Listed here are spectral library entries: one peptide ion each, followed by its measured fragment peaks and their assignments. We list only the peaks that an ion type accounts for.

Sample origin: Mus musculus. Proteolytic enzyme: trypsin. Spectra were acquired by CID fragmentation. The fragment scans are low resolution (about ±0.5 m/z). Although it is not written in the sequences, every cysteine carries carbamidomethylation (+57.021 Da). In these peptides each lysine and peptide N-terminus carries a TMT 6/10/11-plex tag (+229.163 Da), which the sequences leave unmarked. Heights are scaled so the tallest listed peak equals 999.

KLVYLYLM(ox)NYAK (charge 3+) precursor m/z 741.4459
376.26	320	y1
400.32	132	b3(2+)
447.27	508	y2
448.18	78	y2 M+1
481.88	177	b4(2+)
538.49	467	b5(2+)
610.23	226	y3
619.91	657	b6(2+)
676.49	999	b7(2+)
724.45	752	y4
735.67	373	parent-H2O(3+)
749.95	361	b8(2+)
807.00	608	b9(2+)
871.34	233	y5
872.52	84	y5 M+1
888.57	721	b10(2+)
924.11	388	b11(2+)
Conf.: 99%

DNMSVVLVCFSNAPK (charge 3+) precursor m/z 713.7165
376.12	30	y1
473.27	447	y2
474.34	41	y2 M+1
494.72	37	b7(2+)
544.24	122	y3
658.30	28	y4
745.21	21	y5
824.85	23	b13-H2O(2+)
833.91	999	b13(2+)
875.31	40	b6
Conf.: 99%

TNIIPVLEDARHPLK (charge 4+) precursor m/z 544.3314
376.22	36	y1
502.26	999	y11(3+)
558.14	232	b3
559.32	68	b3 M+1
597.84	77	y8(2+)
654.47	86	y9(2+) or b4-NH3
671.19	163	b4
672.28	55	b4 M+1
752.55	829	y11(2+)
Conf.: 99%

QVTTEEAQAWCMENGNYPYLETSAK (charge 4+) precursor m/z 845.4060
376.23	142	y1
447.32	152	y2
534.43	85	y3
594.24	84	b9(2+)
635.33	85	y4
824.26	999	b12-H2O(2+)
1003.69	23	y15(2+)
1121.42	212	b17(2+)
Conf.: 99%

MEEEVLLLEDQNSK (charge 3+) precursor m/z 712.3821
376.35	465	y1
463.28	430	y2
464.26	134	y2 M+1
480.92	250	b6(2+)
537.14	459	b7(2+)
559.34	130	y3-H2O
560.29	200	y3-NH3
577.33	507	y3
578.32	75	y3 M+1
593.72	891	b8(2+)
658.56	875	b9(2+)
688.33	108	y4-NH3
694.64	140	y10(2+)
705.27	129	y4
706.58	751	parent-H2O(3+)
779.96	79	b11(2+)
820.64	360	y5
827.95	75	b12-H2O(2+)
837.12	510	b12(2+)
847.35	135	b5
880.78	999	b13(2+)
960.40	168	b6
1073.48	265	b7
1074.52	223	b7 M+1
1186.45	91	b8
1315.54	83	b9
1430.72	94	b10
Conf.: 99%

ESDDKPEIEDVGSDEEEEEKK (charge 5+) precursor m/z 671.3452
376.24	262	y1
517.51	669	b5(2+)
561.39	156	b3
625.53	421	y6(2+)
687.15	320	b8(2+)
690.00	246	y7(2+)
733.41	74	y2
751.46	270	b9(2+)
808.85	471	b10(2+)
819.48	999	y10(2+)
858.25	396	b11(2+)
930.50	87	b13(2+)
987.99	97	b14(2+)
Conf.: 99%